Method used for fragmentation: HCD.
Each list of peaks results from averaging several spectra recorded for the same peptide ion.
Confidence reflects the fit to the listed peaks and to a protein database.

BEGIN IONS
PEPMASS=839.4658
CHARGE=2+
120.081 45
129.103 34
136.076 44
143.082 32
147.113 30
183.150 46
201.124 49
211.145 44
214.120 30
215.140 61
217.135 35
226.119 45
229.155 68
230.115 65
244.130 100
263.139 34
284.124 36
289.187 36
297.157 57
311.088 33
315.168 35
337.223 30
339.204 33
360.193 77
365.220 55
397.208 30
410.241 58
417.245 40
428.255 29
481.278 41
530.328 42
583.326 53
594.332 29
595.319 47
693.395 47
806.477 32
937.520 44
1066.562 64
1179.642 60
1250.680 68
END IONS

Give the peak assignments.
147.113 -> y1; 289.187 -> y3; 417.245 -> y4; 530.328 -> y5; 693.395 -> y6; 806.477 -> y7; 937.520 -> y8; 1066.562 -> y9; 1179.642 -> y10; 1250.680 -> y11; 143.082 -> b2; 214.120 -> b3; 315.168 -> b4; 428.255 -> b5; 129.103 -> y1-H2O; 201.124 -> y2-NH3; 297.157 -> b4-H2O; 410.241 -> b5-H2O; 481.278 -> b6-H2O; 215.140 -> int(TL); 226.119 -> int(AAT-H2O); 244.130 -> int(AAT); 136.076 -> immonium Y

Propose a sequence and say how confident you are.
AAATLALEMLYIQAAK - confident

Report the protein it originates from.
Agmatinase (speB, P60651), residues 288 to 303.

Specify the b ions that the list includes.
b2, b3, b4 and b5.